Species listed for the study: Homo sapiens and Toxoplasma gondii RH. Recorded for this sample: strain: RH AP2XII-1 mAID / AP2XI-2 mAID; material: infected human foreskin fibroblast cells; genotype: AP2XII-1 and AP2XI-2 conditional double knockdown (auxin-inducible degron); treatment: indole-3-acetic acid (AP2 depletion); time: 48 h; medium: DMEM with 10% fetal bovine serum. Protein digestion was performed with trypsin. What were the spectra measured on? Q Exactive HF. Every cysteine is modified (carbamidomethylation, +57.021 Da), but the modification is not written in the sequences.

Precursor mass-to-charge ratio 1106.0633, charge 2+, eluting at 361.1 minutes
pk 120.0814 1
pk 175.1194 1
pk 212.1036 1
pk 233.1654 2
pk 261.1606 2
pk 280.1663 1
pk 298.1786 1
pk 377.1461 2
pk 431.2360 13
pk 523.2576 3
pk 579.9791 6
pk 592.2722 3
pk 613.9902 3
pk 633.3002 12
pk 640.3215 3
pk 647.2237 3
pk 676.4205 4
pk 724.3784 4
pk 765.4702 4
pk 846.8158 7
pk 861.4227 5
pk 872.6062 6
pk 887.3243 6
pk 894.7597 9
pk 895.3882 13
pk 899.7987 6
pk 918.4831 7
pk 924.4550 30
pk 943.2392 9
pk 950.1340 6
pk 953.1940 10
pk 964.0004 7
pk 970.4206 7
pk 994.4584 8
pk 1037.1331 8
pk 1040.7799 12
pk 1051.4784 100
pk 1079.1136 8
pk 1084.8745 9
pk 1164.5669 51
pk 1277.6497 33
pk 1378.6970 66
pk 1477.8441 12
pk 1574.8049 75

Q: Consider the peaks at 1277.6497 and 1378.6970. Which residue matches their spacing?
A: Measured gap 101.0473 versus residue mass 101.0477: a match to threonine (T).

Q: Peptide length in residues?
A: Peptide length = 20 residues.

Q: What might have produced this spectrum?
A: FLFDNPVTLLGVFDSDGQAR
Conf.: confident, 99%

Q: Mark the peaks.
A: 175.1194 y1, 431.2360 y4, 633.3002 y6, 895.3882 y8, 994.4584 y9, 1051.4784 y10, 1164.5669 y11, 1277.6497 y12, 1378.6970 y13, 1574.8049 y15, 261.1606 b2, 523.2576 b4, 233.1654 a2, 212.1036 internal NP, 280.1663 internal PVT-H2O, 298.1786 internal PVT, 377.1461 internal FDN, 120.0814 immonium F